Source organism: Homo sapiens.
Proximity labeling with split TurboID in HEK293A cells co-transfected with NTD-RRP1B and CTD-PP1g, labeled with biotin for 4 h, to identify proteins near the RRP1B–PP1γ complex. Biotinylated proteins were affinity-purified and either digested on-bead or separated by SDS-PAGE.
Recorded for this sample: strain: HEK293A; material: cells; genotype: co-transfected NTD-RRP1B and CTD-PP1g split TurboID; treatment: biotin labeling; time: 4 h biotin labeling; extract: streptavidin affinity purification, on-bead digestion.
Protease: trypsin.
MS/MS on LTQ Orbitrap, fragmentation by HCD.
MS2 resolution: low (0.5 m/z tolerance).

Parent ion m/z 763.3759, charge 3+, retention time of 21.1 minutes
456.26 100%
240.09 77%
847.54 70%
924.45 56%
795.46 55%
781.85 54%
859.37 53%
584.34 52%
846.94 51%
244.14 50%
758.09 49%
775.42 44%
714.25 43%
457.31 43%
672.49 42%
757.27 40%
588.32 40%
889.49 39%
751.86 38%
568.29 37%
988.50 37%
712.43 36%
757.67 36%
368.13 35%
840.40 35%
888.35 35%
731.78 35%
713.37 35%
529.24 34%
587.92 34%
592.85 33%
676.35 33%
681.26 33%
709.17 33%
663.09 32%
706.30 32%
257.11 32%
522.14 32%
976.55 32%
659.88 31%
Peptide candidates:
1. QQQQNVEDAMKEM[+15.9949]QKPLAR | strong
2. QQQQNVEDAM[+15.9949]KEMQKPLAR | very weak
Localization is not certain.
Modifications: oxidation on M13
Chemical formula: C93H158N30O33S2
Mass error: +0.4 ppm
Bonds covered: 9 of 18
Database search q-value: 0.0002
Neutral mass: 2287.106 Da
Fragment assignments, assuming the first: 456.26 y4, 781.85 y13^2, 859.37 y7, 584.34 y5, 988.50 y8, 712.43 y6, 757.67 precursor-H2O^3, 888.35 y15^2, 257.11 b2, 659.88 y11^2